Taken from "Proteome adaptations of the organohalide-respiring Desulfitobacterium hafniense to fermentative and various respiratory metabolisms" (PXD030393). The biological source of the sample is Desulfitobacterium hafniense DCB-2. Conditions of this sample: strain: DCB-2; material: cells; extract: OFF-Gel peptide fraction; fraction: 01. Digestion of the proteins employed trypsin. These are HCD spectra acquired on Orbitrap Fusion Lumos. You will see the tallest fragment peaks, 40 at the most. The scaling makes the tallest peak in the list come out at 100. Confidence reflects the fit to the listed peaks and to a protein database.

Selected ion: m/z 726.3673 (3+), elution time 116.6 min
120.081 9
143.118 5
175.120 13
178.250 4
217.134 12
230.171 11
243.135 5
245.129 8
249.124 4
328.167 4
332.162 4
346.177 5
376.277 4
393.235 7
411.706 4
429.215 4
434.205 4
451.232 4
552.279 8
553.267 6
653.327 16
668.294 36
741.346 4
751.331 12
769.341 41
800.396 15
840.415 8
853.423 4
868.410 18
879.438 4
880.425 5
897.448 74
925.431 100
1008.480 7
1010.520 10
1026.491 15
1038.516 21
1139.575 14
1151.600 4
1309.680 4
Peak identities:
- 175.120: y1
- 451.232: y3
- 552.279: y4
- 653.327: y5
- 800.396: y6
- 897.448: y7
- 1026.491: y8
- 1139.575: y9
- 1309.680: y11
- 393.235: b1
- 553.267: b2
- 668.294: b3
- 769.341: b4
- 868.410: b5
- 925.431: b6
- 1038.516: b7
- 1151.600: b8
- 434.205: y3-NH3
- 879.438: y7-H2O
- 880.425: y7-NH3
- 1008.480: y8-H2O
- 751.331: b4-H2O
- 741.346: a4
- 840.415: a5
- 1010.520: a7
- 217.134: int(PF-CO)
- 243.135: int(LE)
- 245.129: int(PF)
- 249.124: int(FT)
- 328.167: int(PFT-H2O)
- 346.177: int(PFT)
- 120.081: imm. F
- 230.171: cleaved tag
Candidate peptides:
1. (+229.16)-YC(+57.02)DTVGILEPFTTFER (99%)
PTMs: a TMT 6/10/11-plex tag on the N-terminus and carbamidomethylation on C2 | Theoretical neutral mass: 2176.0713 Da | Error: +4.0 ppm | Protein's organism: Desulfitobacterium hafniense | Observed mass: 2176.080 Da | Order not fixed by the main ion series: F14-E15